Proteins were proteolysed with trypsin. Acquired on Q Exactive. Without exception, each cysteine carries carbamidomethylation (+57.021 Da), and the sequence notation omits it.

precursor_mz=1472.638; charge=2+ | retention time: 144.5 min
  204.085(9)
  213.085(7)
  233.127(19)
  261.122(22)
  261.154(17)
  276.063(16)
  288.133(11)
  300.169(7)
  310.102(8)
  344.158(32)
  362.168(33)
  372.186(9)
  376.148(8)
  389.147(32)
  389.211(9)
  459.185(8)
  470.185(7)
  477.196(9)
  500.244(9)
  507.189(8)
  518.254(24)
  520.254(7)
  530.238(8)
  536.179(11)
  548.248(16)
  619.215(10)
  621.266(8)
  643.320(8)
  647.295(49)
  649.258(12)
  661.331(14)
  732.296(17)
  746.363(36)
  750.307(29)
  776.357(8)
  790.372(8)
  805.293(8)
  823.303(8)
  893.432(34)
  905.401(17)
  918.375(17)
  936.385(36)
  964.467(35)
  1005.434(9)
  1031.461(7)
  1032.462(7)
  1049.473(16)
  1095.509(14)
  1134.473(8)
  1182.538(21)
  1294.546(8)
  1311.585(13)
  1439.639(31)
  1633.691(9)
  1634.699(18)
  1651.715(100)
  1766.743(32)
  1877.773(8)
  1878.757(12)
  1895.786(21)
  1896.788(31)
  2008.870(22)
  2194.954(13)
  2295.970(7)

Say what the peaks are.
y2 +NK (261.154), y3 +Q (389.211), y4 +E (518.254), y5 +E (647.295), y6 +V (746.363), y7 +F (893.432), y8 +A (964.467), y9 +M (1095.509), y10 +S (1182.538), y11 +E (1311.585), y13 +GA (1439.639), y15 +PD (1651.715), y16 +D (1766.743), y17 +E (1895.786), y18 +L (2008.870), y19 +W (2194.954), b3 +ICD (389.147), b5 +PY (649.258), b6 +T (750.307), b7 +W (936.385), b8 +L (1049.473), y3-NH3 (372.186), y4-H2O (500.244), y11-NH3 (1294.546), y15-NH3 (1634.699), y17-H2O (1877.773), y17-NH3 (1878.757), b6-H2O (732.296), b7-H2O (918.375), b8-H2O (1031.461), a5 (621.266), internal-DP (213.085), internal-PY-CO (233.127), internal-PY (261.122), internal-CD (276.063), internal-TW (288.133), internal-WL (300.169), internal-PYT-H2O (344.158), internal-PYT (362.168), internal-DPY (376.148), internal-PDGAE (470.185), internal-DPYT (477.196), internal-CDPY (536.179), internal-PYTW (548.248), internal-PYTWL (661.331), internal-PYTWLE (790.372), b8-H2O isotope (1032.462), y17 isotope (1896.788)

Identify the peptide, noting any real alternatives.
#1 ICDPYTWLEDPDGAESMAFVEEQNK	confident, 99%

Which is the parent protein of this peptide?
Prolyl endopeptidase (LOC115579481, A0A671VWZ2), residues 24 to 48.